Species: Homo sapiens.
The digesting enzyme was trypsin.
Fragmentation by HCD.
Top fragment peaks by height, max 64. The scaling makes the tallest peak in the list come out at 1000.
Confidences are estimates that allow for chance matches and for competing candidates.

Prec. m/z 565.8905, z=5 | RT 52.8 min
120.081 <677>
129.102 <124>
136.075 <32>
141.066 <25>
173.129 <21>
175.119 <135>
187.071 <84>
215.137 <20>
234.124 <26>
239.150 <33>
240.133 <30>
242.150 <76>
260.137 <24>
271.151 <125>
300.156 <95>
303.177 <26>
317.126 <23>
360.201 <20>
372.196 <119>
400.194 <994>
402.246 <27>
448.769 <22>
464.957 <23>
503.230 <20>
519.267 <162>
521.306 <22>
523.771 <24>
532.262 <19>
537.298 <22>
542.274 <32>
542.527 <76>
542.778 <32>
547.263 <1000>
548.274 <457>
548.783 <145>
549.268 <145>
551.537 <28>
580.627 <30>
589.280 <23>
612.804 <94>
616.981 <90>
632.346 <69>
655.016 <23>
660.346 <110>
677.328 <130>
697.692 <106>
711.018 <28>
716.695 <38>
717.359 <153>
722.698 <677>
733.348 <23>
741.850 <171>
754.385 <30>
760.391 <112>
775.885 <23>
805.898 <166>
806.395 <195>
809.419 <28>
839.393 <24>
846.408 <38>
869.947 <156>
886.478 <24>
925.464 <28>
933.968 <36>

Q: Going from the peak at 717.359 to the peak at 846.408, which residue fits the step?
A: Measured gap 129.049 versus residue mass 129.043: a match to glutamate (E).

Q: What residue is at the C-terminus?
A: Residue: arginine (R).

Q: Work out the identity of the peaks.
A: 175.119 y1 +R | 303.177 y2 +Q | 402.246 y3 +V | 548.274 y8++ | 612.804 y9++ +E | 677.328 y10++ +E | 741.850 y11++ +E | 805.898 y12++ +K | 869.947 y13++ +K | 933.968 y14++ +Q | 722.698 y17+++ +GEL | 760.391 y18+++ +L | 809.419 y19+++ +F | 271.151 b2 +RN | 400.194 b3 +E | 547.263 b4 +F | 660.346 b5 +L | 717.359 b6 +G | 846.408 b7 +E | 925.464 y14-NH3++ | 372.196 a3 | 519.267 a4 | 187.071 GE internal | 242.150 LQ internal | 300.156 LGE internal | 120.081 imm F | 806.395 y12++ isotope

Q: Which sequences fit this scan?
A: RNEFLGELQKKEEEMRQMFVQR
Confidence in the match: near certain

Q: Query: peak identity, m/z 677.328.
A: The peak at m/z 677.328 is y10++: the last 10 residues (EEMRQMFVQR), charge 2+.

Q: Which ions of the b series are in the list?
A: b2, b3, b4, b5, b6 and b7.